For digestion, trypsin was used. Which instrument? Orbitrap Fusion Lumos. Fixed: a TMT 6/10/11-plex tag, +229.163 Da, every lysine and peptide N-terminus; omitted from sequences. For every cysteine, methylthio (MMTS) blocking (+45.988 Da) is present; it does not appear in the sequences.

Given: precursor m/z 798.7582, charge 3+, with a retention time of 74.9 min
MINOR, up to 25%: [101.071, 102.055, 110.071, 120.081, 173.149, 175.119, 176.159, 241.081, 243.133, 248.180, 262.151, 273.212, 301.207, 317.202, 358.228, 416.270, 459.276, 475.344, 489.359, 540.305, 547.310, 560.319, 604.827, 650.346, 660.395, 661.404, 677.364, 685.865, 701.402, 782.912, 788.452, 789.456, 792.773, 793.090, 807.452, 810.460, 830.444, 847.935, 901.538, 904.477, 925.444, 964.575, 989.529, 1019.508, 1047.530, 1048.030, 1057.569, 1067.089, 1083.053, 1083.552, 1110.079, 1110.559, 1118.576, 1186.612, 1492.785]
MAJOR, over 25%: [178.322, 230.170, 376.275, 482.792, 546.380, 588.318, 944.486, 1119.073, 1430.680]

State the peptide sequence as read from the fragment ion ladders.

The precursor appears at m/z 798.7582 with charge 3+; its neutral mass is 2393.253 Da.

y series, read from the C-terminus, starting from water plus a proton (19.018):
y1 376.275: +357.257 = K(+229.16)
y2 489.359: +113.084 = L/I
y3 546.380: +57.021 = G
y4 661.404: +115.024 = D
y6 964.575: +303.171 = possibly F + R (order not shown)
Gap between the last y ion and the whole peptide (MH+): 1429.69 = unidentified residues

b ions: N-terminus first, starting mass one proton (1.007):
b1 301.207: +300.200 = A with the terminal +229.16
b2 358.228: +57.021 = G
b3 459.276: +101.048 = T
b4 588.318: +129.042 = perhaps E
b5 701.402: +113.084 = L/I
b6 830.444: +129.042 = E
b7 944.486: +114.042 = N
b8 1057.569: +113.083 = L/I
b9 1186.612: +129.043 = E
b11 1430.680: +244.068 = possibly D + E (order not shown)

These steps get as far as AGT<gap 129.042>LENLE<gap 244.068><gap 303.171>DGLK, leaving the gaps open. Each L may be isoleucine.

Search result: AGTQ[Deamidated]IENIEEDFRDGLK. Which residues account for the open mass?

Gap 129.042 -> Q[Deamidated] (129.043)
Gap 244.068 -> ED (244.070)
Gap 303.171 -> FR (303.170)
The whole peptide comes to 2393.248 Da, against 2393.253 measured.

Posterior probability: 0.99
Fragment ions: 102.055 = Imm-E; 120.081 = Imm-F; 230.170 = cleaved tag; 243.133 = Q[Deamidated]I internal; 273.212 = a1; 301.207 = b1; 358.228 = b2; 376.275 = y1; 459.276 = b3; 482.792 = y6++; 489.359 = y2; 540.305 = y7++; 546.380 = y3; 560.319 = a4; 588.318 = b4; 604.827 = y8++; 661.404 = y4; 701.402 = b5; 782.912 = y11++; 830.444 = b6; 944.486 = b7; 964.575 = y6; 1047.530 = y16++; 1048.030 = y16++ iso1; 1057.569 = b8; 1186.612 = b9; 1430.680 = b11